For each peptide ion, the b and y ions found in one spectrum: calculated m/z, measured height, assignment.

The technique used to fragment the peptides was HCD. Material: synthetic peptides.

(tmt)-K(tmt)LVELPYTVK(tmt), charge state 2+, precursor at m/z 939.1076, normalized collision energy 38
[376.2757:100] <y(1)>
[475.3441:34] <y(2)>
[521.3572:21] <b(5) 2+>
[569.8837:7] <b(6) 2+>
[576.3918:34] <y(3)>
[587.4281:79] <b(1)>
[651.4153:11] <b(7) 2+>
[700.5121:41] <b(2)>
[701.9391:6] <b(8) 2+>
[739.4551:5] <y(4)>
[799.5806:35] <b(3)>
[836.5079:82] <y(5)>
[928.6232:96] <b(4)>
[949.5920:21] <y(6)>
[1041.7073:61] <b(5)>
[1078.6345:12] <y(7)>
[1138.7600:3] <b(6)>
[1177.7030:10] <y(8)>
[1290.7871:10] <y(9)>
[1301.8234:8] <b(7)>
[1402.8710:9] <b(8)>
[1501.9395:5] <b(9)>

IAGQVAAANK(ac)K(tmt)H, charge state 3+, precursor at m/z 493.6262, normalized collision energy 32
[156.0768:26] <y(1)>
[185.1284:35] <b(2)>
[242.1499:10] <b(3)>
[342.2237:6] <y(3) 2+>
[370.2085:9] <b(4)>
[399.2452:15] <y(4) 2+>
[434.7637:27] <y(5) 2+>
[470.2823:42] <y(6) 2+>
[505.8009:100] <y(7) 2+>
[513.3347:100] <y(2)>
[611.3511:8] <b(7)>
[619.3644:6] <y(9) 2+>
[647.8751:77] <y(10) 2+>
[683.3936:56] <y(11) 2+>
[797.4831:20] <y(4)>
[868.5202:14] <y(5)>
[939.5573:17] <y(6)>
[1010.5944:13] <y(7)>
[1109.6628:3] <y(8)>

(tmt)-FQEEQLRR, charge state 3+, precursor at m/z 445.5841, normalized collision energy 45
[175.1190:100] <y(1)>
[222.6557:2] <y(3) 2+>
[286.6850:7] <y(4) 2+>
[331.2201:3] <y(2)>
[351.2063:6] <y(5) 2+>
[377.2386:74] <b(1)>
[415.7276:2] <y(6) 2+>
[444.3041:2] <y(3)>
[479.7569:3] <y(7) 2+>
[505.2972:40] <b(2)>
[572.3627:2] <y(4)>
[634.3398:21] <b(3)>
[701.4053:2] <y(5)>
[763.3824:7] <b(4)>
[830.4479:2] <y(6)>
[891.4410:2] <b(5)>
[1004.5250:1] <b(6)>

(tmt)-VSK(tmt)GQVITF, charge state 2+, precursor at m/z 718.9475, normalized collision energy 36
[166.0863:3] <y(1)>
[267.1339:7] <y(2)>
[329.2386:9] <b(1)>
[415.7787:5] <b(4) 2+>
[416.2707:3] <b(2)>
[479.8079:98] <b(5) 2+>
[529.3422:100] <b(6) 2+>
[585.8842:57] <b(7) 2+>
[636.4080:20] <b(8) 2+>
[773.5286:2] <b(3)>
[830.5500:2] <b(4)>
[958.6086:7] <b(5)>
[1021.6243:1] <y(7)>
[1057.6770:5] <b(6)>
[1108.6564:5] <y(8)>
[1170.7611:2] <b(7)>

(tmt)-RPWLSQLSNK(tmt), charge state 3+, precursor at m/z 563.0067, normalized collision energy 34
[376.2757:17] <y(1)>
[490.3187:33] <y(2)>
[499.2927:67] <b(6) 2+>
[555.8347:33] <b(7) 2+>
[577.3507:100] <y(3)>
[599.3507:17] <b(8) 2+>
[690.4348:33] <y(4)>

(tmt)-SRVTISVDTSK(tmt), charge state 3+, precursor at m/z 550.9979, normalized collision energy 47
[237.1553:40] <b(2) 2+>
[317.2022:14] <b(1)>
[337.2133:28] <b(4) 2+>
[376.2757:100] <y(1)>
[393.7554:10] <b(5) 2+>
[437.2714:30] <b(6) 2+>
[463.3078:83] <y(2)>
[473.3033:33] <b(2)>
[486.8056:6] <b(7) 2+>
[544.3191:55] <b(8) 2+>
[564.3555:83] <y(3)>
[673.4194:12] <b(4)>
[679.3824:62] <y(4)>
[778.4508:12] <y(5)>
[786.5035:5] <b(5)>
[865.4828:16] <y(6)>
[873.5355:14] <b(6)>
[978.5669:7] <y(7)>
[1087.6309:20] <b(8)>

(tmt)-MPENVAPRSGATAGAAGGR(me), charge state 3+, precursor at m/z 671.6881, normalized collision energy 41
[189.1346:22] <y(1)>
[246.1561:3] <y(2)>
[303.1775:5] <y(3)>
[361.2107:100] <b(1)>
[374.2146:6] <y(4)>
[445.2518:3] <y(5)>
[458.2635:3] <b(2)>
[502.2732:9] <y(6)>
[562.8078:2] <b(8) 2+>
[571.8049:11] <y(13) 2+>
[573.3104:14] <y(7)>
[587.3060:29] <b(3)>
[607.3234:8] <y(14) 2+>
[656.8577:4] <y(15) 2+>
[674.3580:9] <y(8)>
[701.3490:72] <b(4)>
[713.8791:15] <y(16) 2+>
[720.8770:3] <b(12) 2+>
[745.3951:4] <y(9)>
[756.3955:2] <b(13) 2+>
[778.4004:6] <y(17) 2+>
[784.9062:8] <b(14) 2+>
[800.4174:22] <b(5)>
[802.4166:15] <y(10)>
[820.4248:79] <b(15) 2+>
[826.9268:28] <y(18) 2+>
[871.4545:20] <b(6)>
[884.4541:4] <b(17) 2+>
[889.4486:24] <y(11)>
[968.5073:2] <b(7)>

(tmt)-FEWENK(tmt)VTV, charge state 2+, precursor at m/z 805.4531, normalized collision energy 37
[219.1339:2] <y(2)>
[377.2386:54] <b(1)>
[506.2812:84] <b(2)>
[646.8556:100] <b(6) 2+>
[675.4603:18] <y(4)>
[692.3605:25] <b(3)>
[696.3898:63] <b(7) 2+>
[746.9136:31] <b(8) 2+>
[789.5032:36] <y(5)>
[821.4031:41] <b(4)>
[918.5458:18] <y(6)>
[935.4460:20] <b(5)>
[1104.6251:25] <y(7)>
[1233.6677:24] <y(8)>
[1292.7040:2] <b(6)>

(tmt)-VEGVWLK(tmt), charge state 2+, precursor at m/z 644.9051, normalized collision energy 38
[329.2386:73] <b(1)>
[376.2757:100] <y(1)>
[458.2812:67] <b(2)>
[489.3598:61] <y(2)>
[515.3027:53] <b(3)>
[614.3711:98] <b(4)>
[675.4391:92] <y(3)>
[774.5075:13] <y(4)>
[800.4504:60] <b(5)>
[831.5290:55] <y(5)>
[913.5345:33] <b(6)>
[960.5716:65] <y(6)>